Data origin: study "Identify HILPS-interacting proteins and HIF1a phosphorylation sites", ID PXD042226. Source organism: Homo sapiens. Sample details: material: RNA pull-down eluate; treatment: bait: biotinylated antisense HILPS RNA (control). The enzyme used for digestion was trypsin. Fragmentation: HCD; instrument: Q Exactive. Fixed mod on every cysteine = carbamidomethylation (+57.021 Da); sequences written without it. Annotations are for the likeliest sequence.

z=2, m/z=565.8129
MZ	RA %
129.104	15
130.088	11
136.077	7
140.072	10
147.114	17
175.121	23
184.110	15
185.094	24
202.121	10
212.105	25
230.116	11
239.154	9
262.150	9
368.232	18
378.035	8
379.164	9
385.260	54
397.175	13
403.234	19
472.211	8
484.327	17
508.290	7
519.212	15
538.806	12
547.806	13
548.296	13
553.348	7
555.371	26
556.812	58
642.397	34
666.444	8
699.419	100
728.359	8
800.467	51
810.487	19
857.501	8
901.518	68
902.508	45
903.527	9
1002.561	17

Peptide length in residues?
Its length is 11 residues.

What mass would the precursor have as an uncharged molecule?
1129.611 Da, where the mass equals 2 times (m/z − 1.00728).

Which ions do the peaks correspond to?
175.121 y1; 385.260 y3; 484.327 y4; 555.371 y5; 642.397 y6; 699.419 y7; 800.467 y8; 901.518 y9; 1002.561 y10; 230.116 b2; 368.232 y3-NH3; 212.105 b2-H2O; 472.211 b5-NH3; 728.359 b8-H2O; 202.121 a2; 556.812 precursor-H2O++

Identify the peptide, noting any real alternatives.
1) QTTTGSAVPIR | 0.99

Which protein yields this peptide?
Acetyl-CoA carboxylase 2 (ACACB, O00763), residues 1638 to 1648.

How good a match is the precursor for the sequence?
With a calculated m/z of 565.8118, the error comes to +1.9 ppm.

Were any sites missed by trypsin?
No, none.